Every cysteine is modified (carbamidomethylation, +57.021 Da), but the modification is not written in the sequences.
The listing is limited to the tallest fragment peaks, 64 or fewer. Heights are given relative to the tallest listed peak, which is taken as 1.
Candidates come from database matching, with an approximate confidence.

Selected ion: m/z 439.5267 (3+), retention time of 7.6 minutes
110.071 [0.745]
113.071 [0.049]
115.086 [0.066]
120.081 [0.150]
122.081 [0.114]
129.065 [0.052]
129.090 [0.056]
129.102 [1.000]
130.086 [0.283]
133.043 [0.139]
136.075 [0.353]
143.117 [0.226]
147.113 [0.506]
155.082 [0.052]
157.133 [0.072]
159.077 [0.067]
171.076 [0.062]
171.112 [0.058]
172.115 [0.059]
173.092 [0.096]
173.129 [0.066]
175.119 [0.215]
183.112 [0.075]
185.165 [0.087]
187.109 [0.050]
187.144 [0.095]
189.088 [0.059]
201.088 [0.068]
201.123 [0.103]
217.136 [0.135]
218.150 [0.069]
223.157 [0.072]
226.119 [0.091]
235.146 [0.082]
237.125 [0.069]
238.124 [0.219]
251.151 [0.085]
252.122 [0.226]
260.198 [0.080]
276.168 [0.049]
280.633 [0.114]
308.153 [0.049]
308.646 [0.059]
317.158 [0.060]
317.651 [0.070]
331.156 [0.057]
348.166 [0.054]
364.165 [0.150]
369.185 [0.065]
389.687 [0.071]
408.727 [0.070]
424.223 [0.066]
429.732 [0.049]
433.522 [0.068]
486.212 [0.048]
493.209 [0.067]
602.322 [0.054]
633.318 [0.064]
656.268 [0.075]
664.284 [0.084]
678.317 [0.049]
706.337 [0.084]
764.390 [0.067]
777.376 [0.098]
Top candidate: HLDHGTYEGCK
Match confidence: confident, 99%
Could also be: -
Molecular formula: C55H81N17O19S
Intensity explained: 51%
Cleavages seen: 7 of 10
Precursor neutral mass: 1315.558 Da
Termini: one end was not made by the enzyme
Marked peaks:
ion	m/z
Imm-H	110.071
y1-H2O	129.102
y1-NH3	130.086
Imm-C(cam)	133.043
Imm-Y	136.075
y1	147.113
a2	223.157
b2	251.151
b4++	252.122
b5++	280.633
b6++	331.156
b3-H2O	348.166
y3	364.165
precursor-H2O+++	433.522
y4	493.209
y5	656.268

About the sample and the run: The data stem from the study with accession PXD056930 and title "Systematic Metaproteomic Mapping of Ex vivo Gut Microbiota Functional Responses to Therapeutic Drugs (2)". Sample details: organism: human gut metagenome; material: feces (ex vivo cultured gut microbiota). For digestion, trypsin was used. How were the spectra acquired? On Orbitrap Exploris 480, using HCD.